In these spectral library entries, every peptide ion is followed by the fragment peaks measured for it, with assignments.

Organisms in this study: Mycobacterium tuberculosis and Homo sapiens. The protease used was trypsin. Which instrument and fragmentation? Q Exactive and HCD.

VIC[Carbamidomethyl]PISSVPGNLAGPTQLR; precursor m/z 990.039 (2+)
101.071 4 imm(Q)
120.081 10
124.851 3
126.055 4
129.102 6
133.043 24 imm(C(cam))
136.076 12
147.101 3
147.113 7
169.097 5
171.113 3
173.129 3 IS-CO internal
175.119 7 y1
183.149 10 PI-CO internal
185.092 4
185.164 9 a2
201.123 4 IS internal
211.144 5 PI internal
213.159 8 b2
233.128 9
258.090 4 C[Carbamidomethyl]P internal
261.123 5
266.148 6
268.165 4
279.133 3
280.165 4 PIS-H2O internal
283.142 6
298.176 8 PIS internal
367.197 7
371.174 19 IC[Carbamidomethyl]P internal
373.190 13 b3
385.207 4 PISS internal
399.169 4
456.280 4
458.207 5 C[Carbamidomethyl]PIS internal
460.220 5
466.267 8
467.169 8
484.270 4
502.772 3
509.216 4
527.226 5
569.301 4
583.331 3 b5
614.357 3 y5
626.294 6
671.384 9 y6
742.419 8 y7
757.368 5
855.500 3 y8
888.937 5
923.465 3
972.456 3
1026.576 5 y10
1054.512 7
1106.592 5 y11-NH3
1123.620 100 y11
1222.682 8 y12
1223.663 4
1309.719 11 y13
1310.745 5
1396.753 17 y14
1513.706 3
1606.885 14 y16
Assignment confidence: 0.99

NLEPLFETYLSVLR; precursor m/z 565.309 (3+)
100.648 5
102.055 29 imm(E)
105.033 5
108.213 5
111.183 6
115.088 6
120.080 52 imm(F)
125.685 8
125.693 8
125.702 6
128.677 6
129.102 10
131.481 6
135.080 8
136.075 100 imm(Y)
175.119 42 y1
183.149 11 PL-CO internal
187.107 12 SV internal
200.139 35 a2
211.108 7 b2-NH3
211.143 10 PL internal
213.090 12
228.133 28 b2
237.123 14
252.747 6
271.176 12 y2-NH3
274.155 8
288.202 23 y2
313.181 8
323.819 6
348.034 6
357.176 13 b3
358.215 9
387.272 12 y3
474.302 77 y4
487.250 13 EPLF internal
502.810 13
587.385 66 y5
750.447 26 y6
851.491 31 y7
1737.055 8
Assignment confidence: 0.99

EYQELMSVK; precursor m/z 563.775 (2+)
101.071 35 imm(Q)
102.055 6 a1
104.053 7 imm(M)
107.049 4
119.049 3
120.081 7
129.066 3
129.102 21 y1-H2O
130.086 22 y1-NH3
136.075 85 imm(Y)
147.112 42 y1
153.065 4
159.112 10 SV-CO internal
181.096 4
187.107 3 SV internal
201.069 7 MS-H2O internal
202.086 15
213.086 4
215.138 6 EL-CO internal
219.079 6 MS internal
220.096 7
228.170 3 y2-H2O
230.113 3 QE-CO internal
240.097 6 QE-H2O internal
241.081 19
243.133 10 EL internal
245.131 5 LM internal
246.180 20 y2
247.107 100
258.107 21 QE internal
265.117 57 a2
275.102 25 b2-H2O
292.128 12 YQ internal
300.136 5
308.160 3
314.152 7 LMS-H2O internal
332.163 5 LMS internal
333.212 47 y3
353.180 4 QEL-H2O internal
354.165 16
356.164 3
371.191 9 QEL internal
403.160 31 b3-H2O
408.716 14 y7-H2O^2+
409.209 8 y7-NH3^2+
413.222 3
421.171 3 b3
425.184 6
443.194 7
446.242 5 y4-H2O
464.252 37 y4
485.205 4
532.203 11 b4-H2O
553.243 4
554.221 5
571.252 4
572.235 3
577.336 30 y5
688.368 9 y6-H2O
706.378 31 y6
799.398 7
816.426 5 y7-H2O
817.411 24 y7-NH3
834.437 15 y7
Assignment confidence: 0.99